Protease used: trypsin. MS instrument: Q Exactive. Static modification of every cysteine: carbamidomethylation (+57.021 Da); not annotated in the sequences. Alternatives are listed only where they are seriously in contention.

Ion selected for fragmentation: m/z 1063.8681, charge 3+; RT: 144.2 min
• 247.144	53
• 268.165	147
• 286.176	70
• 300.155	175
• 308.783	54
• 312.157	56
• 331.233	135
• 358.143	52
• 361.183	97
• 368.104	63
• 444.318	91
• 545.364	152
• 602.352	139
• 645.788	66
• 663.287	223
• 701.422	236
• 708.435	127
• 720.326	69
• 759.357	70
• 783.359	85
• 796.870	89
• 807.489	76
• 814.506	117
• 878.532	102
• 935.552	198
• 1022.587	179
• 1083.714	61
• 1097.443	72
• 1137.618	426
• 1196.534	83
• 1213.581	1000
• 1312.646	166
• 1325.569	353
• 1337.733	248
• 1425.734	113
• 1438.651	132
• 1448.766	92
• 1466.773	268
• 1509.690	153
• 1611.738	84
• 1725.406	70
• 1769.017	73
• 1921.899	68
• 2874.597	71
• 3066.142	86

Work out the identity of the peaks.
331.23  y3 +ALK
444.32  y4 +L
545.36  y5 +T
708.44  y6 +Y
807.49  y7 +V
878.53  y8 +A
935.55  y9 +G
1022.59  y10 +S
1137.62  y11 +D
1337.73  y13 +SI
1466.77  y14 +E
300.16  b3 +LAD
1196.53  b10
1325.57  b11 +E
663.29  b11^2+
1438.65  b12 +L
1509.69  b13 +A
1448.77  y14-H2O
796.87  b14-H2O^2+
1921.90  b17-H2O
268.17  internal LAT-H2O
286.18  internal LAT

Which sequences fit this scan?
LADLMEEHQEELATIESIDSGAVYTLALK 0.99

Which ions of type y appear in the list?
y3, y4, y5, y6, y7, y8, y9, y10, y11, y13 and y14.

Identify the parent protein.
10-formyltetrahydrofolate dehydrogenase (ALDH1L2, A0A671WGF7), residues 513 to 541.

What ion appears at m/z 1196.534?
Peak m/z 1196.534 -> b10: the first 10 residues (LADLMEEHQE), charge 1+.